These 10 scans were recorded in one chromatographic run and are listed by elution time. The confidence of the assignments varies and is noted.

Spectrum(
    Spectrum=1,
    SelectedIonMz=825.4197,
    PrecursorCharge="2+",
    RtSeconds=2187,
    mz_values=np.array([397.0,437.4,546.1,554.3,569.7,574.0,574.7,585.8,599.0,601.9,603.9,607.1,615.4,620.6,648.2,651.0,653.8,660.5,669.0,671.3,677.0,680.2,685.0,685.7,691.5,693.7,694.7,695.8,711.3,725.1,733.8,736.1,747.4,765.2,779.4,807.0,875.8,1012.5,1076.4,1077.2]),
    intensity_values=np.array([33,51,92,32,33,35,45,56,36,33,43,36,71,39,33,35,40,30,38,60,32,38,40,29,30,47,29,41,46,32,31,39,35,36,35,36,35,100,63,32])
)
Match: no peptide assigned

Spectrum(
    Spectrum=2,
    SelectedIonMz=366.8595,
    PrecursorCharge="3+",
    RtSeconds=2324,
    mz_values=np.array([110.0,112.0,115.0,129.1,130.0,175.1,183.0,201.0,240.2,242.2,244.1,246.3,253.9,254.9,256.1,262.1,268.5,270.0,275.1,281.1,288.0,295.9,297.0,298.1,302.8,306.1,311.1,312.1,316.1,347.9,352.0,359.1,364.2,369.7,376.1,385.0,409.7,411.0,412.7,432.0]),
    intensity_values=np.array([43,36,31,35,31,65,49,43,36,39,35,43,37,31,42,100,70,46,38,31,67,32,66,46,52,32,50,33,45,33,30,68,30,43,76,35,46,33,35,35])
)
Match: SSSGGFVKSNK as its M+1 isotope (0.95)
Annotation:
175.1 → b2
262.1 → b3 or b6^2
376.1 → b5 or b8^2

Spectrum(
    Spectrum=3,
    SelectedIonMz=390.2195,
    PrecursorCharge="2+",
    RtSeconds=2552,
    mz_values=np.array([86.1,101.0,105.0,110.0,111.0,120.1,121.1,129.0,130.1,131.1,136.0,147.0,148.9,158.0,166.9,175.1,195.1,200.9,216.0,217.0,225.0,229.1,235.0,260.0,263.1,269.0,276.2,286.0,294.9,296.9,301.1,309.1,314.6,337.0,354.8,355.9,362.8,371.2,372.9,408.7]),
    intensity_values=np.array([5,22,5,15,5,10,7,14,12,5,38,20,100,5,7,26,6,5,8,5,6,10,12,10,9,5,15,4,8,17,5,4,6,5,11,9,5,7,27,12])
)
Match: SSTGSVIK as its M+1 isotope (0.45)
Annotation:
260.0 → y2
175.1 → b2
276.2 → b3
129.0 → y1-18
147.0 → y1 or a2
86.1 → imm(L/I)

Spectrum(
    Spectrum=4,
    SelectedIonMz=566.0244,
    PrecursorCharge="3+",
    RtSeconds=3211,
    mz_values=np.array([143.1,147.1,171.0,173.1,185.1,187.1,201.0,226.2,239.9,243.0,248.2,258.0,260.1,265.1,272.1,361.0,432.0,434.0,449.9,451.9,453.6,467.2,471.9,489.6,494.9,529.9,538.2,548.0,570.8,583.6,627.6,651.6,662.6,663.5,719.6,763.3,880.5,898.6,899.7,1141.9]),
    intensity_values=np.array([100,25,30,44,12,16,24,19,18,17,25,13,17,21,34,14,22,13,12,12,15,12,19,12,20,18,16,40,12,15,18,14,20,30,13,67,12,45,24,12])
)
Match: AVSLALNKPKLQALTK as its M+1 isotope (0.99)
Annotation:
147.1 → y1
248.2 → y2
898.6 → y8
449.9 → y8^2
570.8 → y10^2
627.6 → y11^2
719.6 → y13^2
763.3 → y14^2
171.0 → b2
258.0 → b3
880.5 → y8-18
143.1 → a2
899.7 → y8 13C

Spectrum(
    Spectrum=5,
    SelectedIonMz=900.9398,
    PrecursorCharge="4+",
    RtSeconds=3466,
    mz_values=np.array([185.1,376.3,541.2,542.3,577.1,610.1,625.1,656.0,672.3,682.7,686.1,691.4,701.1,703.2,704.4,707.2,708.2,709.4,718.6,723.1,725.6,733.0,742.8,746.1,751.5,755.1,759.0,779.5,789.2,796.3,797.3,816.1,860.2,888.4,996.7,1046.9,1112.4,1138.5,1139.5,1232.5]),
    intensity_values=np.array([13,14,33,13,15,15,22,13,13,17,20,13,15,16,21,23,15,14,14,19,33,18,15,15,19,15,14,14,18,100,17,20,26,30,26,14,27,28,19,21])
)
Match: RSSPLPSYYSPATTTTTASLIGVHGSGDPHADNSR (0.90)
Annotation:
376.3 → y3
796.3 → y7
1112.4 → y11
860.2 → y17^2
996.7 → y20^2
1046.9 → y21^2
541.2 → b5
888.4 → b8
1138.5 → b10
704.4 → b13^2
755.1 → b14^2
1232.5 → y25^2 or y12-17
542.3 → b5 13C
797.3 → y7 13C
1139.5 → b10 13C

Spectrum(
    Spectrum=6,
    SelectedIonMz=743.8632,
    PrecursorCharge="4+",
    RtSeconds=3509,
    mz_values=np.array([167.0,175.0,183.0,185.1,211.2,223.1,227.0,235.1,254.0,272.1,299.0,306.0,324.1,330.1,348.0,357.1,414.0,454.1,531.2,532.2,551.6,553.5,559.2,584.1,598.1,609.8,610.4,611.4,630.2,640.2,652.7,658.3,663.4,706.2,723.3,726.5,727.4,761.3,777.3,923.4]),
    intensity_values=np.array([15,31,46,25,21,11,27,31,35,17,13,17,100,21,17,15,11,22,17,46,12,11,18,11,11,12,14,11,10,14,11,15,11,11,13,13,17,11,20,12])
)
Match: SSPLPSYYSPATTTTTASLIGVHGSGDPHA (0.60)
Annotation:
227.0 → y2
324.1 → y3
640.2 → y7
777.3 → y8
175.0 → b2
272.1 → b3
254.0 → b3-18

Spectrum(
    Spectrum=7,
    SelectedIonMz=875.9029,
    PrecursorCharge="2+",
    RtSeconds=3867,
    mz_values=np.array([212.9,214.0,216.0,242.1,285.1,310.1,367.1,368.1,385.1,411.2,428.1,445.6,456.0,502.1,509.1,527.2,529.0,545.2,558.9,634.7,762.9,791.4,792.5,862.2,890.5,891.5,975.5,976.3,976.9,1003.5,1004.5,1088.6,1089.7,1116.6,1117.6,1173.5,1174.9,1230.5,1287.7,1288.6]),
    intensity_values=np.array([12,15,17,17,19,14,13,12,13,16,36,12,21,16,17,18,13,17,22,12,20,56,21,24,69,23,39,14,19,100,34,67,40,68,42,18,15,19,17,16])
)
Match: no confident match

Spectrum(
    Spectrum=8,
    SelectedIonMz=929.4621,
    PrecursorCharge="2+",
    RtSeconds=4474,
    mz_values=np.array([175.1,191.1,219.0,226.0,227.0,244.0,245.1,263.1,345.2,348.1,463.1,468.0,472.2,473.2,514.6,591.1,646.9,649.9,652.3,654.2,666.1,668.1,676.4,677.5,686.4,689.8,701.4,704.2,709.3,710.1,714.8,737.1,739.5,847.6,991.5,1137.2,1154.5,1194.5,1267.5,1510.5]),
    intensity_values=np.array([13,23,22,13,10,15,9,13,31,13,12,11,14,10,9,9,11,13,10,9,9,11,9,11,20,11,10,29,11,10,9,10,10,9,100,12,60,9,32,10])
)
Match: AFQ[Deamidated]DKLYPFTWDAVR (0.99)
Annotation:
175.1 → y1
345.2 → y3
991.5 → y8
1154.5 → y9
1267.5 → y10
219.0 → b2
348.1 → b3
463.1 → b4
591.1 → b5
704.2 → b6
686.4 → b6-18
1194.5 → b10-18
191.1 → a2
676.4 → a6

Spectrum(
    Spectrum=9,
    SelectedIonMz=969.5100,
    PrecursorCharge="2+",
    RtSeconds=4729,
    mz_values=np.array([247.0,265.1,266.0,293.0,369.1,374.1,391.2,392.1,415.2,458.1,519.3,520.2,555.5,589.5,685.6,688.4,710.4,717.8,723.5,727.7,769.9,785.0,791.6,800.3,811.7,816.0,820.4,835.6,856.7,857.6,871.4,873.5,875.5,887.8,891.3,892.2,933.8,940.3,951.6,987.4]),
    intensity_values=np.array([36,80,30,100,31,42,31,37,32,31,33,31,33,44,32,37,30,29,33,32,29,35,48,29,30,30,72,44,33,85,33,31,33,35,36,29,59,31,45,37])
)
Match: EYVQLSVDLASDVTALSK (0.80)
Annotation:
519.3 → y5
820.4 → y8
891.3 → y9
293.0 → b2
392.1 → b3
265.1 → a2

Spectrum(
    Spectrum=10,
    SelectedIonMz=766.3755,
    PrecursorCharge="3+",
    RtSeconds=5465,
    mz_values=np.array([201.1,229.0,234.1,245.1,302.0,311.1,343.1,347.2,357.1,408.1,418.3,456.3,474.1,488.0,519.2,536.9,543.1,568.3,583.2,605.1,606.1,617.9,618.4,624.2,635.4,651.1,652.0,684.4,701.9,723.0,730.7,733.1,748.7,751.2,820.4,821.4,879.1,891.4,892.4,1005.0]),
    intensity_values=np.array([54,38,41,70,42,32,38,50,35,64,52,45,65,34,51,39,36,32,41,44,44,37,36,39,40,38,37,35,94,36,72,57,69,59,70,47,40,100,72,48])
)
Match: N[Deamidated]EDEYVQLSVDLASDVTALSK (0.80) or NEDEYVQ[Deamidated]LSVDLASDVTALSK (0.10)
These differ only in where the modification sits.
Annotation for the leading candidate:
234.1 → y2
347.2 → y3
418.3 → y4
519.2 → y5
618.4 → y6
820.4 → y8
891.4 → y9
245.1 → b2
751.2 → b6
821.4 → y8 13C
892.4 → y9 13C

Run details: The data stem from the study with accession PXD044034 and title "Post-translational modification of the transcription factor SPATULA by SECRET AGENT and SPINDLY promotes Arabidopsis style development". Organism of origin: Arabidopsis thaliana. Sample details: material: inflorescence. Proteins were digested with trypsin. Acquisition: HCD on Orbitrap Fusion. Fragment m/z values are accurate only to about 0.5.